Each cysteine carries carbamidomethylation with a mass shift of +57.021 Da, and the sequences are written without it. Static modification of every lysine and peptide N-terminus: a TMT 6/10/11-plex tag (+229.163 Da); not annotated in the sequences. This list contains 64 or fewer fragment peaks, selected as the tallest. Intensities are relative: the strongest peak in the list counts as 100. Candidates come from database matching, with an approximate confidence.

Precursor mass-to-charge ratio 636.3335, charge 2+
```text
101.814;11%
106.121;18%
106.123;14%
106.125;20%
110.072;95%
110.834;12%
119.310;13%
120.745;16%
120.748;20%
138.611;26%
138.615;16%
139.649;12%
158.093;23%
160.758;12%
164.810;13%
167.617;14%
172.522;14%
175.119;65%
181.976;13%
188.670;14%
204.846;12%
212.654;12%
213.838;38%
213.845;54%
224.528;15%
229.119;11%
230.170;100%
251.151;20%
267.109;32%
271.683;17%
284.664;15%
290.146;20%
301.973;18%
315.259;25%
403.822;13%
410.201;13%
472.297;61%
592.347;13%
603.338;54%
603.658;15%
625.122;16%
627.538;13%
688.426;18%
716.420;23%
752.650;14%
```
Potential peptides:
  IEMLHEDR (fairly confident)
Modifications: only the fixed ones | Mass error: -1.4 ppm | Share of listed intensity explained: 45% | Bond coverage: 5 of 7 | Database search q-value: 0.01 | From protein: 26S proteasome non-ATPase regulatory subunit 1 (Rpn2, Q9V3P6) | Position in protein: 46-53 | Species: Drosophila melanogaster
Peak labels:
- 110.072: immonium H
- 158.093: y1-NH3
- 175.119: y1
- 230.170: cleaved tag
- 290.146: y2
- 315.259: a1
- 472.297: b2
- 603.338: b3
- 688.426: a4
- 716.420: b4

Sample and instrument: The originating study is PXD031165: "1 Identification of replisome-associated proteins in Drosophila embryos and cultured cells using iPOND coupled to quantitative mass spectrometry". Source species: Drosophila melanogaster. The sample: material: whole embryos; time: 3-5 h after egg laying (post-MZT); extract: iPOND streptavidin pull-down of EdU-labelled nascent chromatin; multiplexed conditions: EdU pulse and thymidine chase replicates. The digesting enzyme was trypsin. For these spectra the fragmentation method was HCD.